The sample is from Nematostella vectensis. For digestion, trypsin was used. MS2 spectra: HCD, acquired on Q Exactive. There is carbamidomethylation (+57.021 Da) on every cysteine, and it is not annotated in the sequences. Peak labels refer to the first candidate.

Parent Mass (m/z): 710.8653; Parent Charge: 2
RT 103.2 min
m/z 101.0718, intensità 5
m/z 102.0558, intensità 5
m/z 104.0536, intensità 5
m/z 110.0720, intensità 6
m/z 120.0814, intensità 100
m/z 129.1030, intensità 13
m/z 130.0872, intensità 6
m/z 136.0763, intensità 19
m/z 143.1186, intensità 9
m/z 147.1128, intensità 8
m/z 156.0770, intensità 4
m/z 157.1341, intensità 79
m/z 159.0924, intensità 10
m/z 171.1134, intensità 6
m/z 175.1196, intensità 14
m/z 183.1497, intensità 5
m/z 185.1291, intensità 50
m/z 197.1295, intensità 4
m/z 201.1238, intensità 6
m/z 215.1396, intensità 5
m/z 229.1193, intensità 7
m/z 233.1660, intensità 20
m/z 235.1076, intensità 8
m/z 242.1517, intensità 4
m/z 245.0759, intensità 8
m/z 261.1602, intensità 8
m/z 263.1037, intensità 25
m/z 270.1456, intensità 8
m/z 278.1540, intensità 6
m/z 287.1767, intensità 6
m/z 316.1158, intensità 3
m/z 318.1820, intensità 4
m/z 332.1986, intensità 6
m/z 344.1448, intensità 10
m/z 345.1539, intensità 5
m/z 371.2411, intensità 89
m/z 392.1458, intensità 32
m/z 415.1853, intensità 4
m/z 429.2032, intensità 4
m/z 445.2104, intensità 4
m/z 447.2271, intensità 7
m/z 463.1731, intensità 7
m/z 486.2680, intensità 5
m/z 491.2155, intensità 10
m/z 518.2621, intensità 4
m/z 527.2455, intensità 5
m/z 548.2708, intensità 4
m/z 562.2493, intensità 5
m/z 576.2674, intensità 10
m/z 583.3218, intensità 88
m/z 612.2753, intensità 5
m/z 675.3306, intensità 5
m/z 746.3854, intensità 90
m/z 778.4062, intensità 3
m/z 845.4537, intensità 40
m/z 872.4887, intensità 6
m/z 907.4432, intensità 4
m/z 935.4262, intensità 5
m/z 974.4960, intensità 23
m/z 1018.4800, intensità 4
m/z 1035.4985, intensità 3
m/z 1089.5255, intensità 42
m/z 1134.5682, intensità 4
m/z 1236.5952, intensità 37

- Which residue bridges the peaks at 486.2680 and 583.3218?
  A residue mass of 97.0528, that of proline (P), matches the observed gap of 97.0538.

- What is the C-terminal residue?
  Arginine (R).

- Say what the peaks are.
  y1+ +R: 175.1196
y3+ +PV: 371.2411
y4+ +D: 486.2680
y5+ +P: 583.3218
y6+ +Y: 746.3854
y7+ +V: 845.4537
y8+ +E: 974.4960
y9+ +D: 1089.5255
y10+ +F: 1236.5952
b2+ +AI: 185.1291
b3+ +F: 332.1986
b4+ +D: 447.2271
b5+ +E: 576.2674
b6+ +V: 675.3306
a2+: 157.1341
a5+: 548.2708
int PV: 197.1295
int EV-CO: 201.1238
int EV: 229.1193
int IF-CO: 233.1660
int FD-CO: 235.1076
int DE: 245.0759
int IF: 261.1602
int FD: 263.1037
int DEV: 344.1448
int FDE: 392.1458
int FDEV: 491.2155
immonium E: 102.0558
immonium F: 120.0814
immonium Y: 136.0763

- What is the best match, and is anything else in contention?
  AIFDEVYPDPVR
Estimated confidence: 0.99
Not ruled out: nothing close

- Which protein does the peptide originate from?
  Alanine--tRNA ligase (NEMVEDRAFT_v1g189992, A7SHU9), residues 680 to 691.

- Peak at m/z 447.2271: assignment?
  The peak at m/z 447.2271 is b4+: the first 4 residues (AIFD), charge 1+.